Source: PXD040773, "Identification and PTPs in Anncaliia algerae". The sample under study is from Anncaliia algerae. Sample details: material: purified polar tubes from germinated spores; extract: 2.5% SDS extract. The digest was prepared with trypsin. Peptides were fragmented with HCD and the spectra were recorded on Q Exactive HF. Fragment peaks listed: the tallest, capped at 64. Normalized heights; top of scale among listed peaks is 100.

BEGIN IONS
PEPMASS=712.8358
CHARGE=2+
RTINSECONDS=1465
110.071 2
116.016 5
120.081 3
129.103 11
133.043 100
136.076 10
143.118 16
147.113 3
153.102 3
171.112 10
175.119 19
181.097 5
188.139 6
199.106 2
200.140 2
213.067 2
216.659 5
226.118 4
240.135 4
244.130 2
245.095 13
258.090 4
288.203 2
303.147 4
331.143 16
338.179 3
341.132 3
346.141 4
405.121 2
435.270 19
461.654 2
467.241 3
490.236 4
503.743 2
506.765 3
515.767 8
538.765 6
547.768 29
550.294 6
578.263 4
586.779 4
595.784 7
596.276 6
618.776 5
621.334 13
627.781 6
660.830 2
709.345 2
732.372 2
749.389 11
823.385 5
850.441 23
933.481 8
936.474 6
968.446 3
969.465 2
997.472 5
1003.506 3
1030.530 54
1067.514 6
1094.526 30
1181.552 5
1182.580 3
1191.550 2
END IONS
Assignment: GLC[Carbamidomethyl]PM[Oxidation]TQADFIR
Posterior probability: 99%
Not ruled out: none
Calculated mass: 1423.6588 Da | Precursor mass error: -1.2 ppm | Explained intensity: 76% | Species: Anncaliia algerae | Precursor neutral mass: 1423.657 Da | Residues the ladder does not order: G1-L2
Fragment annotation: 133.043 (C(cam) immonium), 1030.530 (y9-CH4SO), 1094.526 (y9), 547.768 (y9 2+), 850.441 (y7), 435.270 (y3), 175.119 (y1), 143.118 (a2), 331.143 (b3), 245.095 (internal PM[Oxidation]), 621.334 (y5), 749.389 (y6), 171.112 (b2), 515.767 (y9-CH4SO 2+), 933.481 (y8-CH4SO), 595.784 (y10-CH4SO 2+), 538.765 (y9-H2O 2+), 550.294 (y4), 627.781 (y10 2+), 618.776 (y10-H2O 2+), 997.472 (y8), 303.147 (a3), 346.141 (internal PM[Oxidation]T), 258.090 (internal C[Carbamidomethyl]P), 490.236 (y8-H2O 2+), 153.102 (b2-H2O), 120.081 (F immonium), 288.203 (y2), 732.372 (y6-NH3)